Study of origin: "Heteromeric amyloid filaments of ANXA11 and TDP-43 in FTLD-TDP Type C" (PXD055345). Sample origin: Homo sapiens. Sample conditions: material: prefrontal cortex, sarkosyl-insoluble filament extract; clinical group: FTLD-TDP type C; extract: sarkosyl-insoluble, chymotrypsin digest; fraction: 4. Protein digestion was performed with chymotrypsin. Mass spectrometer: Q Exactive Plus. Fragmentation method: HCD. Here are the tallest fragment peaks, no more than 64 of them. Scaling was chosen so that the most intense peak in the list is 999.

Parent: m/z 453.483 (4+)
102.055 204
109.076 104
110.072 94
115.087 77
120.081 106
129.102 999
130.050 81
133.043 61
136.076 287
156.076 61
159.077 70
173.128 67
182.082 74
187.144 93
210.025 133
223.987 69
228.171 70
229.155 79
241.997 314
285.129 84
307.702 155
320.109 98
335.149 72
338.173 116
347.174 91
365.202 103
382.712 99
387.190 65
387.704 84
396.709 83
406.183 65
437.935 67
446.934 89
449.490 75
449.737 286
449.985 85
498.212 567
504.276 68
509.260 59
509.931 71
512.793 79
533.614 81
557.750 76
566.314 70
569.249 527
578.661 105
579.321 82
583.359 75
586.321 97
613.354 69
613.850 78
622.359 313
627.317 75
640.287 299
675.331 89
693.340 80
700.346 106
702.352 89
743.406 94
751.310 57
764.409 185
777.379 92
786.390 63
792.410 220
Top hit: VKNQLKETTEAAC[+57.0215]RY (prob. 90%)
Modified residues: carbamidomethylation on C13; Formula: C76H127N23O26S; Matched intensity: 29%; Bonds covered: 6 of 14; Source protein: Glutathione S-transferase kappa 1 (GSTK1, Q9Y2Q3); Residues: 164-178; Species: Homo sapiens; Cleavage: one end was not made by the enzyme; Residues whose order the peaks leave open: V1-K2, N3-L5, K6-E10, C13-R14
Peak assignments: 102.055 is imm. E, 133.043 is imm. C(cam), 136.076 is imm. Y, 182.082 is y1, 228.171 is b2, 285.129 is y4++, 498.212 is y3, 512.793 is b9-H2O++, 569.249 is y4, 583.359 is b5, 586.321 is b10++, 640.287 is y5, 751.310 is y6-H2O